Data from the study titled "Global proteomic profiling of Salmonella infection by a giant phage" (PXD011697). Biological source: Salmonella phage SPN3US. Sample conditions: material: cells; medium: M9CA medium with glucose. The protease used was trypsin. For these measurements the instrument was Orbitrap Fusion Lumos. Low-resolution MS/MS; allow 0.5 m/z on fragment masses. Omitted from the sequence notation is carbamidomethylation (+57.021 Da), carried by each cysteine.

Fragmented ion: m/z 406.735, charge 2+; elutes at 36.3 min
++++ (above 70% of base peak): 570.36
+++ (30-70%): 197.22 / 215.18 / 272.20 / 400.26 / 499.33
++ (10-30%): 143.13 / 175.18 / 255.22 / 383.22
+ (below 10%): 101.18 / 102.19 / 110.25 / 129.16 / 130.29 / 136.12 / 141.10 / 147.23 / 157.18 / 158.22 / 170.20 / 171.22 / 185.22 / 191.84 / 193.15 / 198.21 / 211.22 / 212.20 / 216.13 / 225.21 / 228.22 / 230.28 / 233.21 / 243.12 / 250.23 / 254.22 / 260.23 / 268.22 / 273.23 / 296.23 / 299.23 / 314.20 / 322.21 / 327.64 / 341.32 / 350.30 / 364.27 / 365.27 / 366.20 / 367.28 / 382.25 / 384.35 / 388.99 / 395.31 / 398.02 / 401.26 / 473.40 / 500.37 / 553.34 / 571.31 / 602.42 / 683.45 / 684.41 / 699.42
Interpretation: ELAVQPR
How sure: almost certain
Also possible: none in contention
Chemical formula: C35H61N11O11
Backbone bonds with an ion: 6 of 6
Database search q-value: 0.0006
From protein: Putative major capsid protein (SPN3US_0075, G5DEG8)
Location: 696-702
Organism: Salmonella phage
Order not fixed by the main ion series: none
Marked peaks: 157.18 y1-H2O | 158.22 y1-NH3 | 175.18 y1 | 215.18 a2 | 225.21 b2-H2O | 243.12 b2 | 250.23 y4++ | 255.22 y2-NH3 | 272.20 y2 | 296.23 b3-H2O | 314.20 b3 | 382.25 y3-H2O | 383.22 y3-NH3 | 384.35 y3-NH3 13C | 395.31 b4-H2O | 400.26 y3 | 401.26 y3 13C | 499.33 y4 | 500.37 y4 13C | 553.34 y5-NH3 | 570.36 y5 | 571.31 y5 13C | 683.45 y6